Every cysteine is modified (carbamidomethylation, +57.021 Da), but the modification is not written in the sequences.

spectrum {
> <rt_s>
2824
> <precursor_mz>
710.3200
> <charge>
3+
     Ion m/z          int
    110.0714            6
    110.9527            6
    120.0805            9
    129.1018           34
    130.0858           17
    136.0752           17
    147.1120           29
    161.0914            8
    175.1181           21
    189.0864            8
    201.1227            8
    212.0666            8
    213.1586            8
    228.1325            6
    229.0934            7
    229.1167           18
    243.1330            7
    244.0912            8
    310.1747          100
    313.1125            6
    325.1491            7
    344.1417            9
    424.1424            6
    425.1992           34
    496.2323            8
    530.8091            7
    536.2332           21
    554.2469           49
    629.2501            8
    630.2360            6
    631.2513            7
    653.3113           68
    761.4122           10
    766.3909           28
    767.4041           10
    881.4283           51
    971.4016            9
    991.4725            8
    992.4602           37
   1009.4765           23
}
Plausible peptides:
1) TSQNSELNNMQDLVEDYK at M+1	fairly high
Modified residues: none
Calculated mass: 2126.9426 Da
Bond coverage: 9 of 17
Taxon: Homo sapiens
Stretches of unproven order: T1-S2, Q3-M10
Annotated peaks: y1-H2O+ at 129.10, y1-NH3+ at 130.09, Imm-Y at 136.08, y1+ at 147.11, a2+ at 161.09, b2+ at 189.09, internal-DL-CO at 201.12, internal-LV at 213.16, internal-LN at 228.13, internal-NN at 229.09, internal-DL at 229.12, internal-EL at 243.13, internal-QD at 244.09, y2+ at 310.17, internal-VED at 344.14, y3+ at 425.20, y8-H2O++ at 496.23, y4-H2O+ at 536.23, y4+ at 554.25, b6-H2O+ at 629.25, b6-NH3+ at 630.24, y5+ at 653.31, y6+ at 766.39, y7+ at 881.43, b9-NH3+ at 971.40, y8-H2O+ at 991.47, y8-NH3+ at 992.46, y8+ at 1009.48

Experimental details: The biological source of the sample is Homo sapiens. The enzyme used for digestion was trypsin. The fragmentation method was HCD.